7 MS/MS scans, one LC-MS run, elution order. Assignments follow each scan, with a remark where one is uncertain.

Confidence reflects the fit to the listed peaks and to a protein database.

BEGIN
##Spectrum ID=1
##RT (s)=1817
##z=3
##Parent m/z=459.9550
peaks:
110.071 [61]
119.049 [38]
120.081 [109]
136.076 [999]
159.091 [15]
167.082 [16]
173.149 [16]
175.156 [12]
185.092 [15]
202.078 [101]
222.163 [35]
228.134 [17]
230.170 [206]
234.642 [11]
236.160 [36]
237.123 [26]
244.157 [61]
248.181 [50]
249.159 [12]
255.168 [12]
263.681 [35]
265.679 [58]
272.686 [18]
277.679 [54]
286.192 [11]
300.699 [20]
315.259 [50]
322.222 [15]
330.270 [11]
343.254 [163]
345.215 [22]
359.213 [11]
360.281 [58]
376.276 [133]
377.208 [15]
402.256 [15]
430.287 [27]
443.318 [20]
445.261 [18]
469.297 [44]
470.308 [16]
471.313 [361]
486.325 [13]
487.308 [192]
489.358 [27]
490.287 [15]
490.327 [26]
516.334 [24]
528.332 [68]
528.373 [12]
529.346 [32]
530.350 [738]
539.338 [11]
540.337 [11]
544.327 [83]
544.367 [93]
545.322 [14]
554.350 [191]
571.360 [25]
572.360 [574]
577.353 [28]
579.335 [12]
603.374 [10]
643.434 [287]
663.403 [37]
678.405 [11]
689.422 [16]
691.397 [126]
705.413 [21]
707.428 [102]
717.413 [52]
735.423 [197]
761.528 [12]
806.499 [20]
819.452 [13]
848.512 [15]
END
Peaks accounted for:
y1	376.28
y3	530.35
y3++	265.68
y4	643.43
y4++	322.22
y5	806.50
b1	343.25
b2	471.31
b3	572.36
b4	735.42
b5	848.51
b3-H2O	554.35
b4-H2O	717.41
a1	315.26
a2	443.32
a3	544.37
a4	707.43
Y immonium	136.08
cleaved tag	230.17
Shortlist:
1. [TMT6plex]-IQTYIAT[Dehydrated]K[TMT6plex] (high)
Elemental formula: C59[13C]8H110N12[15N]2O16
Explained intensity: 70%
Bonds covered: 6 of 7
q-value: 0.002
Precursor neutral mass: 1376.843 Da
Order not fixed by the main ion series: A6-T7

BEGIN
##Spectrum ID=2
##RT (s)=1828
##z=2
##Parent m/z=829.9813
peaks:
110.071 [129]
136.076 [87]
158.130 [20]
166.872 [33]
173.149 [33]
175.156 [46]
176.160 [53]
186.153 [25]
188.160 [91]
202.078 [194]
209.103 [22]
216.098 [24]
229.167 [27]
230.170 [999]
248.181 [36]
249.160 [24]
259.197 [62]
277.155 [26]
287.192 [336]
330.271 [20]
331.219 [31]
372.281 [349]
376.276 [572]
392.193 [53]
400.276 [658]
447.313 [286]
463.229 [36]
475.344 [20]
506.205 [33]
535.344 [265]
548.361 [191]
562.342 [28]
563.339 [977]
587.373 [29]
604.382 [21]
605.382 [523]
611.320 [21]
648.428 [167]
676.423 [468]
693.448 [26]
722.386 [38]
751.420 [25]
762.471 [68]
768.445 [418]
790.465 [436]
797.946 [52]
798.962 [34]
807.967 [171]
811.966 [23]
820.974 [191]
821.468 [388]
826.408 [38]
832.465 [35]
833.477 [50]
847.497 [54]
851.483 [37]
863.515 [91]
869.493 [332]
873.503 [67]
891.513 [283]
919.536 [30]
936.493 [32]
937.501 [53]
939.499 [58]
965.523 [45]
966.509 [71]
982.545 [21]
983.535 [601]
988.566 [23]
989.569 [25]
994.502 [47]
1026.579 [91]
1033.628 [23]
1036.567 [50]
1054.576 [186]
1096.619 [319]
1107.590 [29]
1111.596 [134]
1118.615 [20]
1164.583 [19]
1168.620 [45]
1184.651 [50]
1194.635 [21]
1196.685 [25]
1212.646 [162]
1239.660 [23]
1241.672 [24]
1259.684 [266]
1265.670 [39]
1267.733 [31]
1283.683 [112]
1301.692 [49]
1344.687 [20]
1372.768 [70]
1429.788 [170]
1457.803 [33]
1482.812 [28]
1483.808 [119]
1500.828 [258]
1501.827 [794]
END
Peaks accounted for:
y1	376.28
y2	447.31
y3	548.36
y4	605.38
y5	768.45
y6	869.49
y7	983.54
y8	1096.62
y9	1259.68
y10	1372.77
b1	287.19
b2	400.28
b3	563.34
b4	676.42
b5	790.47
b6	891.51
b7	1054.58
b8	1111.60
b9	1212.65
b10	1283.68
y4-H2O	587.37
y5-NH3	751.42
y6-H2O	851.48
y7-H2O	965.52
y7-NH3	966.51
y9-H2O	1241.67
b6-H2O	873.50
b7-H2O	1036.57
b9-H2O	1194.64
b10-H2O	1265.67
a1	259.20
a2	372.28
a3	535.34
a4	648.43
a5	762.47
a6	863.52
a7	1026.58
a9	1184.65
prec-H2O++	820.97
prec-NH3++	821.47
NT internal	216.10
LY-CO internal	249.16
LY internal	277.16
Y immonium	136.08
cleaved tag	230.17
Shortlist:
1. [TMT6plex]-GLYINTYGTAK[TMT6plex] (very high)
Elemental formula: C71[13C]8H125N15[15N]2O21
Explained intensity: 75%
Bonds covered: 10 of 10
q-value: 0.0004
Precursor neutral mass: 1657.948 Da
Order not fixed by the main ion series: none

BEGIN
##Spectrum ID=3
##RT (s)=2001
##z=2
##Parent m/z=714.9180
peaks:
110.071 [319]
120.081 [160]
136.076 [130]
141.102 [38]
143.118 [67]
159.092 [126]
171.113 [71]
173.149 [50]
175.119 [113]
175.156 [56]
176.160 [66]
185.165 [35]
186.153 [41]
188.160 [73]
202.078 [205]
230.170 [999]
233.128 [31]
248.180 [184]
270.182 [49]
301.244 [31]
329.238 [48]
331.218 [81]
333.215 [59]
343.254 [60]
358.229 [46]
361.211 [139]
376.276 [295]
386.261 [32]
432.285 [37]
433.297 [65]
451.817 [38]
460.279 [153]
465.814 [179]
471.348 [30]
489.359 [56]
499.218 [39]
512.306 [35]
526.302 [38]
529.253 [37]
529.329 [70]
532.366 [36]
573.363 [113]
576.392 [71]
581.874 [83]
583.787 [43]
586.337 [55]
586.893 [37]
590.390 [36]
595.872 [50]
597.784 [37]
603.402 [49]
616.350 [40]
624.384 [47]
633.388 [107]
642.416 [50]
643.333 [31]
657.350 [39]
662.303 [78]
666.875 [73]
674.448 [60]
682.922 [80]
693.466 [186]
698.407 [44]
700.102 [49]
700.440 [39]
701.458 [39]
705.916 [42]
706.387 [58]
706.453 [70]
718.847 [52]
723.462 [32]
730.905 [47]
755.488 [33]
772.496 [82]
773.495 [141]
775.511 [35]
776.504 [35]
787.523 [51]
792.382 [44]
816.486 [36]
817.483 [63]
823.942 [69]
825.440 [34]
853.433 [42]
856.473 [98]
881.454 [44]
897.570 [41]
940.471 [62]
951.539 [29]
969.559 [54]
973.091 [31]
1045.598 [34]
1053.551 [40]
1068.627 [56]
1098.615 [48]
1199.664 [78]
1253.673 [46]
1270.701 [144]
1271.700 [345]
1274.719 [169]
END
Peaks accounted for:
y1	376.28
y2	489.36
y3	576.39
y4	723.46
y6	951.54
y7	1098.62
b1	331.22
b5	853.43
b6	940.47
b7	1053.55
y2-H2O	471.35
b2-H2O	460.28
a5	825.44
prec-H2O++	705.92
F immonium	120.08
cleaved tag	230.17
Shortlist:
1. [TMT6plex]-TFNNFSLK[TMT6plex] (moderate)
Precursor neutral mass: 1427.821 Da

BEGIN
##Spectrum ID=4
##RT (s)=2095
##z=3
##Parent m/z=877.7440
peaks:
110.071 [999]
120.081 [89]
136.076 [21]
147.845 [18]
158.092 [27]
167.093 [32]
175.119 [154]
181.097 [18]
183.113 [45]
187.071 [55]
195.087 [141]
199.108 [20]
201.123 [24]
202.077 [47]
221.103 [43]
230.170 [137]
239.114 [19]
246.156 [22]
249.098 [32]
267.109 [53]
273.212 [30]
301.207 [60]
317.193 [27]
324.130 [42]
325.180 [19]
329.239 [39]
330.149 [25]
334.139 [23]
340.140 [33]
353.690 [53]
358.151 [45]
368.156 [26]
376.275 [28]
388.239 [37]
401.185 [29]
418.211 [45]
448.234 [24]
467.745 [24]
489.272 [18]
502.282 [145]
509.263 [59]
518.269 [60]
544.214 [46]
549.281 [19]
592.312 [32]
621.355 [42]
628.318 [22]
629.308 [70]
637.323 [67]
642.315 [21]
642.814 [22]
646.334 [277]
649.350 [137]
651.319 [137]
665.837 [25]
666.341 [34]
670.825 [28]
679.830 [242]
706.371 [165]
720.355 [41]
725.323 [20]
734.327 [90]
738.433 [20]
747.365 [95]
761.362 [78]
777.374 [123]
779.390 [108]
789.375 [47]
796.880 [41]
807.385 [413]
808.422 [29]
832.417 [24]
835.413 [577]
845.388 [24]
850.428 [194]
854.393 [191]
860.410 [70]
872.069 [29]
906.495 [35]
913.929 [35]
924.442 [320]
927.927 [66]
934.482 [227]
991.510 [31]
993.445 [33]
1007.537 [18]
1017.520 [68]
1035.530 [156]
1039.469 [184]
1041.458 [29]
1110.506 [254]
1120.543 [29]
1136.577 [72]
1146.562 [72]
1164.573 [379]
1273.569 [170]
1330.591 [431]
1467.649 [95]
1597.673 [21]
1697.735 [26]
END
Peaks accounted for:
y1	175.12
y2	246.16
y3	317.19
y4	448.23
y5	549.28
y6	646.33
y7	777.37
y8	924.44
y9	1039.47
y10	1110.51
y11	1273.57
y12	1330.59
y13	1467.65
y13++	734.33
y15	1697.74
b1	301.21
b2	388.24
b3	502.28
b4	649.35
b5	706.37
b6	835.41
b7	934.48
b8	1035.53
b9	1164.57
b10++	651.32
b11++	679.83
b12++	761.36
b13++	796.88
b14++	854.39
b15++	927.93
b16++	993.45
y1-NH3	158.09
y6-H2O	628.32
y6-NH3	629.31
y13-H2O++	725.32
b8-H2O	1017.52
b9-H2O	1146.56
b10-H2O++	642.32
b11-H2O++	670.83
b14-H2O++	845.39
a1	273.21
a4	621.36
a8	1007.54
a9	1136.58
prec-NH3+++	872.07
HG-CO internal	167.09
PT-H2O internal	181.10
VT-H2O internal	183.11
GE internal	187.07
HG internal	195.09
PT internal	199.11
VT internal	201.12
EH-CO internal	239.11
EH-H2O internal	249.10
EH internal	267.11
EHG internal	324.13
MPT internal	330.15
FGE internal	334.14
HGY internal	358.15
TEH internal	368.16
PTMA internal	401.19
H immonium	110.07
F immonium	120.08
Y immonium	136.08
cleaved tag	230.17
b10-H2O++ isotope	642.81
Shortlist:
1. [TMT6plex]-ASNFGEVTEHGYADFMPTMAAR (very high)
Elemental formula: C112[13C]4H172N29[15N]O36S2
Explained intensity: 79%
Bonds covered: 21 of 21
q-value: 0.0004
Protein match: Ketoacyl-ACP synthase III (EU348_09125, A0A411DLU5)
Precursor neutral mass: 2630.210 Da
Order not fixed by the main ion series: none

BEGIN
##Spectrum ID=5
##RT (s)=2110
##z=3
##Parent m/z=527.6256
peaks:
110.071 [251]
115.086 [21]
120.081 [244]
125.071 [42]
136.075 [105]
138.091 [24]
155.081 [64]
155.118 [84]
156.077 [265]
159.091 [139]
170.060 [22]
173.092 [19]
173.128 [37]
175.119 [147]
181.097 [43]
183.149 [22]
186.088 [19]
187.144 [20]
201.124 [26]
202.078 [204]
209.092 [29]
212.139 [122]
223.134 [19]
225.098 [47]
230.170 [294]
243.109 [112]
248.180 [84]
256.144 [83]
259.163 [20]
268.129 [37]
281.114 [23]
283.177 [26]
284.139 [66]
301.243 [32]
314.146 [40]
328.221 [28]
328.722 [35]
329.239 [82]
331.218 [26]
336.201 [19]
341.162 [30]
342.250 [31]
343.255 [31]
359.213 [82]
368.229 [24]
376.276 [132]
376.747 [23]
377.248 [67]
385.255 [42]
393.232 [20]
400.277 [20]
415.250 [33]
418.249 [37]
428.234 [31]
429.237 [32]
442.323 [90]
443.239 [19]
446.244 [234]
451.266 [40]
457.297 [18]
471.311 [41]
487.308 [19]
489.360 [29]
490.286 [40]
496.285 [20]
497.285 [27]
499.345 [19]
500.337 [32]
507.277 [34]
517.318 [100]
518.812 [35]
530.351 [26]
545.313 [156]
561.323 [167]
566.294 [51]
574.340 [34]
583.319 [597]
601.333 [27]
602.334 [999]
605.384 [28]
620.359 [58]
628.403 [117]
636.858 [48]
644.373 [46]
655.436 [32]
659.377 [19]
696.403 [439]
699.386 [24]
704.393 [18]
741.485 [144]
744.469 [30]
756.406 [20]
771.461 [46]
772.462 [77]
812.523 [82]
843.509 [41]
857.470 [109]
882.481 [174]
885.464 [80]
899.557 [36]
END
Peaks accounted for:
y1	175.12
y3	385.26
y5	583.32
y6	696.40
y7	882.48
b1	359.21
b2	446.24
b3	545.31
b4	602.33
b5	699.39
b6	885.46
y3-NH3	368.23
y4-NH3	451.27
y5-NH3	566.29
b2-H2O	428.23
a1	331.22
a2	418.25
a3	517.32
a4	574.34
a6	857.47
GP internal	155.08
T[Dehydrated]P internal	181.10
PW-CO internal	256.14
PW internal	284.14
GPW internal	341.16
W immonium	159.09
cleaved tag	230.17
Shortlist:
1. [TMT6plex]-ESVGPWLDT[Dehydrated]PIR (high)
Elemental formula: C70[13C]4H114N17[15N]O20
Explained intensity: 51%
Bonds covered: 9 of 11
Protein match: Uroporphyrinogen decarboxylase (hemE, A0AAD0Z1J4)
Precursor neutral mass: 1579.855 Da
Order not fixed by the main ion series: D8-T9, P10-I11

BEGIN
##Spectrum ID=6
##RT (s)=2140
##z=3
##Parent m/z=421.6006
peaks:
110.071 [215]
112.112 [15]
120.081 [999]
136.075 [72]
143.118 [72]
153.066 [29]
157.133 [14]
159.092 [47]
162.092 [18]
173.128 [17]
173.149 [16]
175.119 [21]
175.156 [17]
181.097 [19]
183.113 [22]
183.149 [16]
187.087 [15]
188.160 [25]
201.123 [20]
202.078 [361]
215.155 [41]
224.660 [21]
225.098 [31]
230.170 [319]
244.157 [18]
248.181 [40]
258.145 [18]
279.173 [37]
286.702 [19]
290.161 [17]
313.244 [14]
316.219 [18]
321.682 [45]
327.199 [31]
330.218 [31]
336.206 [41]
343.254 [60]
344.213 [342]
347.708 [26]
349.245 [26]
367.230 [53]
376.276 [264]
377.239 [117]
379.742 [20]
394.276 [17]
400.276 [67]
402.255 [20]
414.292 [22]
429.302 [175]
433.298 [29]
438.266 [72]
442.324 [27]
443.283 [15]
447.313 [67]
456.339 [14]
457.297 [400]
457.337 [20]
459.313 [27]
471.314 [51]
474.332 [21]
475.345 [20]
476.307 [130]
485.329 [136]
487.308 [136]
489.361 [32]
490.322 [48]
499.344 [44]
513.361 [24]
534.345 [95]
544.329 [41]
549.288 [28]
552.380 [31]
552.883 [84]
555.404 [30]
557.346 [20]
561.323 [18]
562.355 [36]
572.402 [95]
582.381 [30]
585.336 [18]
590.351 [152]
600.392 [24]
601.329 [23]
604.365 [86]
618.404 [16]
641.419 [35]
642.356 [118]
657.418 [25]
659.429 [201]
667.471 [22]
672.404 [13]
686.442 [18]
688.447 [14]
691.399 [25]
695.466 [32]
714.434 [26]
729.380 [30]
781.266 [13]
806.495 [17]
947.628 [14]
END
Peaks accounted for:
y1	376.28
y2	459.31
y3	572.40
y3++	286.70
y4	659.43
y4++	330.22
y5	806.50
b1	344.21
b2	457.30
b3	604.37
b4	691.40
y4-H2O	641.42
a1	316.22
a2	429.30
SL-CO internal	173.13
SL-H2O internal	183.11
SL internal	201.12
F immonium	120.08
cleaved tag	230.17
Shortlist:
1. [TMT6plex]-NIFSLT[Dehydrated]K[TMT6plex] (high)
Elemental formula: C54[13C]8H101N11[15N]2O14
Explained intensity: 46%
Bonds covered: 6 of 6
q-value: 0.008
Precursor neutral mass: 1261.780 Da
Order not fixed by the main ion series: none

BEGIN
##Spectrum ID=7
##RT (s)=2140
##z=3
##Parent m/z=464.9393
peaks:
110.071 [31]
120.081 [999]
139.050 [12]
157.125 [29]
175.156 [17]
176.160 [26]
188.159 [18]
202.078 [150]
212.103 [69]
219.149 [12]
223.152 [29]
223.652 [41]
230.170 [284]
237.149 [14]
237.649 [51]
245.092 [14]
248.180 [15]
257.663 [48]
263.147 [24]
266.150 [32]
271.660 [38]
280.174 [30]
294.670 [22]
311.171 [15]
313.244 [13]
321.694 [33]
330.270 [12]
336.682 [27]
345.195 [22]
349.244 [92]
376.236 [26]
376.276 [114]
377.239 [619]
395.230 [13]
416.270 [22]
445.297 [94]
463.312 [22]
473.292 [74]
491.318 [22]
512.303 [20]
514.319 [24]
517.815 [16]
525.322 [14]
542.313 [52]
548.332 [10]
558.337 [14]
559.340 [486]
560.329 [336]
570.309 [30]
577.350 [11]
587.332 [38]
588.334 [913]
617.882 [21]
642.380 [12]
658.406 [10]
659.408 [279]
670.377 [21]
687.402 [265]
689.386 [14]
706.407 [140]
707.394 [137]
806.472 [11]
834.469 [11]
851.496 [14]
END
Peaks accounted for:
y1	376.28
y2	445.30
y2++	223.15
y3	559.34
y3++	280.17
y4	706.41
b1	377.24
b3	588.33
b4	687.40
b5	834.47
y3-NH3	542.31
y3-NH3++	271.66
y4-NH3	689.39
y4-NH3++	345.20
b4-NH3	670.38
a1	349.24
a4	659.41
a5	806.47
PN internal	212.10
PNV internal	311.17
F immonium	120.08
cleaved tag	230.17
Shortlist:
1. [TMT6plex]-FPNVFNS[Dehydrated]K[TMT6plex] (high)
Elemental formula: C61[13C]8H103N13[15N]2O15
Explained intensity: 75%
Bonds covered: 6 of 7
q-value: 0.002
Precursor neutral mass: 1391.796 Da
Order not fixed by the main ion series: P2-N3

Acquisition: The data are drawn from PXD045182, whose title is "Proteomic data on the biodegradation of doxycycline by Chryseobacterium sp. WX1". The sample originates from Chryseobacterium sp. P567. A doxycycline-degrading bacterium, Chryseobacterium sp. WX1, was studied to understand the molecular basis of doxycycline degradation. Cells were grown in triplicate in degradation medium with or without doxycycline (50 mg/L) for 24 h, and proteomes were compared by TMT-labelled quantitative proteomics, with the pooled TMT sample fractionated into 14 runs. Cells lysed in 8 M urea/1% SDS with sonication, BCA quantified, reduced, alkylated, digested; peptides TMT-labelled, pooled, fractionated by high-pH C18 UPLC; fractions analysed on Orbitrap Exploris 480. Sample conditions: strain: WX1; material: cells; time: 24 h; medium: doxycycline degradation medium. Protein digestion was performed with trypsin. Instrument: Orbitrap Exploris 480; fragmentation: HCD.